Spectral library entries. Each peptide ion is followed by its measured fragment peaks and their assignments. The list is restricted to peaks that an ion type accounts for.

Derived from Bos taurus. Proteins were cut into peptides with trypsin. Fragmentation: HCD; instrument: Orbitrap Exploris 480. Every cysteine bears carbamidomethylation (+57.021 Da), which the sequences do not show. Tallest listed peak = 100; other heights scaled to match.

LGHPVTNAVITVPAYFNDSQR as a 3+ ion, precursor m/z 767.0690
BEGIN PEAKS
[110.071,12] imm H;
[120.081,24] imm F;
[136.076,8] imm Y;
[141.102,8] int. PA-CO;
[169.097,11] int. PA;
[173.129,5] int. VT-CO;
[175.119,8] y_1+;
[185.165,11] int. VI-CO;
[197.128,13] int. PV;
[201.124,5] int. VT;
[213.160,13] int. VI;
[308.172,5] b_3+;
[390.210,8] y_3+;
[395.715,13] b_8++;
[445.248,8] b_9++;
[543.307,8] b_11-H2O++;
[549.252,15] y_9++;
[619.281,6] y_5+;
[719.383,8] b_7+;
[790.421,37] b_8+;
[889.489,40] b_9+;
[929.412,14] y_7+;
[1000.448,10] y_8+;
[1002.575,4] b_10+;
[1080.471,7] y_9-NH3+;
[1085.612,16] b_11-H2O+;
[1097.501,100] y_9+;
[1297.622,5] y_11+
END PEAKS
How sure: 99%

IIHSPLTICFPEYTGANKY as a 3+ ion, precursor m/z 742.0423
BEGIN PEAKS
[110.071,24] imm H;
[120.081,100] imm F;
[133.043,39] imm C(cam);
[136.076,39] imm Y;
[147.076,20] y_2-NH3++;
[199.107,15] int. PE-CO;
[225.098,10] int. HS;
[227.102,22] int. PE;
[364.234,14] b_3+;
[390.166,11] int. PEY;
[451.266,25] b_4+;
[521.745,21] y_9++;
[552.277,11] y_5+;
[653.328,15] y_6+;
[661.401,12] b_6+;
[744.440,22] b_7-H2O+;
[762.453,19] b_7+;
[816.388,20] y_7+;
[857.523,17] b_8-H2O+;
[875.537,18] b_8+;
[945.429,12] y_8+;
[1035.565,16] b_9+;
[1042.483,58] y_9+;
[1189.550,11] y_10+
END PEAKS
How sure: 99%